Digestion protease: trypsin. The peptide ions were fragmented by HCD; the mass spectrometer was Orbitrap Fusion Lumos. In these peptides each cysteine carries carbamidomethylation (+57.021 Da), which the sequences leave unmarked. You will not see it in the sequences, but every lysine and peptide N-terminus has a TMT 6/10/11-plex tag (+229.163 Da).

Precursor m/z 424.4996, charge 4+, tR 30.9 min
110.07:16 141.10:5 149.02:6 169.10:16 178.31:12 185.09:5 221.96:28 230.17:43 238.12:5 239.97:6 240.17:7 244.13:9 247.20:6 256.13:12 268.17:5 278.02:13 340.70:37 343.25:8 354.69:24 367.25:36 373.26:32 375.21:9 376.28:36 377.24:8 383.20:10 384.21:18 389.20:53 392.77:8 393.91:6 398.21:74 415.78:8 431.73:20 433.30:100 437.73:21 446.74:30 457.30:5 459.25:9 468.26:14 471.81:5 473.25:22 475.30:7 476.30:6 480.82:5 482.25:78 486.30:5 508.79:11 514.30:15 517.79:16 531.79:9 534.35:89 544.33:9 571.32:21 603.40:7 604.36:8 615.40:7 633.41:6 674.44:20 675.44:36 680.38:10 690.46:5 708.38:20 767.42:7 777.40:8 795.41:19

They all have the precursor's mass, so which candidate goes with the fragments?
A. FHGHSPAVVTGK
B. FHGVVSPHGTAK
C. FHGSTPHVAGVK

FHGHSPAVVTGK (A).

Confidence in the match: confident
Explained peaks:
433.30: y2
534.35: y3
482.25: b7^2
398.21: b5^2
389.20: b5-H2O^2
230.17: cleaved tag
376.28: y1
446.74: b6^2
354.69: b4^2
473.25: b7-H2O^2
571.32: b3
437.73: b6-H2O^2
708.38: b4
795.41: b5
110.07: immonium H
169.10: internal PA
514.30: b2
256.13: internal SPA
680.38: a4
531.79: b8^2
777.40: b5-H2O
377.24: b1
615.40: y4-H2O
767.42: a5
633.41: y4
141.10: internal PA-CO
268.17: internal PAV
185.09: internal SP
238.12: internal SPA-H2O
486.30: a2